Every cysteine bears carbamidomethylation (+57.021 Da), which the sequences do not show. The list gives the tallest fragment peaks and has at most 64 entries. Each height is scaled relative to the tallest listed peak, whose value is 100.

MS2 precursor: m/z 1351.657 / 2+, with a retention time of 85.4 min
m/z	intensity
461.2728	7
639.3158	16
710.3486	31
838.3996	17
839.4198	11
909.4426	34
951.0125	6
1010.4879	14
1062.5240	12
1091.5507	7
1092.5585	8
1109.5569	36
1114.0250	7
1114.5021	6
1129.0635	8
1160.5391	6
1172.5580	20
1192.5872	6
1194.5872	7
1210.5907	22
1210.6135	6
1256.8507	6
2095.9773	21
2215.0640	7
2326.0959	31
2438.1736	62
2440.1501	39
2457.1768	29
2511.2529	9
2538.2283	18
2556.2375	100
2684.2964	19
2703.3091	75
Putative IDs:
#1 NADPQLAQATVTWNQNTNQFTLVGA (confidence 90%)
Theoretical neutral mass: 2701.3096 Da
Matched intensity: 60%
Bonds covered: 11 of 24
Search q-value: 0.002
From protein: Uncharacterized protein (A0A6M4B9K2)
Observed mass: 2701.299 Da
Peptide ends: one end was not made by the enzyme
Order taken from the database: N1-L6, W13-N14, Q15-Q19, F20-L22, G24-A25
Ions assigned:
461.27,FTLV internal
639.32,b6
710.35,b7
838.40,b8
909.44,b9
1010.49,b10
1091.55,b11-H2O
1092.56,b11-H2O 13C
1109.56,b11
1192.59,y11
1210.61,b12
2095.98,b19
2326.10,b21-H2O
2440.15,b22-NH3
2457.18,b22
2538.23,b23-H2O
2556.24,b23

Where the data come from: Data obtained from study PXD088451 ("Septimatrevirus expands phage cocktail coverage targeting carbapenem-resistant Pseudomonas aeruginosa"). Peptides were produced with trypsin as the protease. Data acquired on timsTOF HT.